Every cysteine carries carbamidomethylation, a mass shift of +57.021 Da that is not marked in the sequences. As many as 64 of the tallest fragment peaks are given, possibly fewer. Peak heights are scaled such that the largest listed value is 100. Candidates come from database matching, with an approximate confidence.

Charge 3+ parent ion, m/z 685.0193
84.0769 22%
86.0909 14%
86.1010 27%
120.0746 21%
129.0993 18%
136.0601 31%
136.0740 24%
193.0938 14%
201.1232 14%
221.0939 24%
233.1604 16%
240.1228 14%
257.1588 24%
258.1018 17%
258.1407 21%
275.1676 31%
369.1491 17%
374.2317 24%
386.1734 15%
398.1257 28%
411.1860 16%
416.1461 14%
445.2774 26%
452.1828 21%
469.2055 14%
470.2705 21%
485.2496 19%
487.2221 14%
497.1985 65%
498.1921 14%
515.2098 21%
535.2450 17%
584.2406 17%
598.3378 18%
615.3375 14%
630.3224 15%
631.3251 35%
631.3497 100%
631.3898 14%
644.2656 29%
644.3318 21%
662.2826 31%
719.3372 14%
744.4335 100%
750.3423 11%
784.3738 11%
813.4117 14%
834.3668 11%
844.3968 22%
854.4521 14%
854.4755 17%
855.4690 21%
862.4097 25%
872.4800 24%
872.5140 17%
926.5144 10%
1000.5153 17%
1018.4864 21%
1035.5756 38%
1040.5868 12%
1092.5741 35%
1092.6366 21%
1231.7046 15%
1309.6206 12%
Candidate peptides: {"EDNGVFLSVGYQIGEAVQK": "99%"}
Bond coverage: 12 of 18
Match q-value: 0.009
Measured neutral mass: 2052.036 Da
Termini: one end was not made by the enzyme
Peak assignments: {"136.07": "Imm-Y", "201.12": "int LS", "221.09": "int GY", "257.16": "y2-H2O", "258.14": "y2-NH3", "275.17": "y2", "374.23": "y3", "386.17": "int DNGV", "398.13": "b4-H2O", "416.15": "b4", "445.28": "y4", "487.22": "a5", "497.20": "b5-H2O", "498.19": "b5-NH3", "515.21": "b5", "631.33": "y12-NH3++", "631.35": "y6", "644.27": "b6-H2O", "662.28": "b6", "744.43": "y7", "844.40": "b8-H2O", "854.48": "y8-H2O", "855.47": "y8-NH3", "862.41": "b8", "872.48": "y8", "1018.49": "b10", "1035.58": "y9", "1092.57": "y10", "1309.62": "b12"}

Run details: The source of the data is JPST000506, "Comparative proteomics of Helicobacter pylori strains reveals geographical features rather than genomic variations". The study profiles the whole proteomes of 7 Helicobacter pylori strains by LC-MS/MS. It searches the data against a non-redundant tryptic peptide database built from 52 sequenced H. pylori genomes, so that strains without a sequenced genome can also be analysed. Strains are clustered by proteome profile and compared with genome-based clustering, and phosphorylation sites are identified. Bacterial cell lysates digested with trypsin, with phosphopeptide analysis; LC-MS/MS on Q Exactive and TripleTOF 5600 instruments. Recorded for this sample: organism: Helicobacter pylori. Digestion enzyme: trypsin.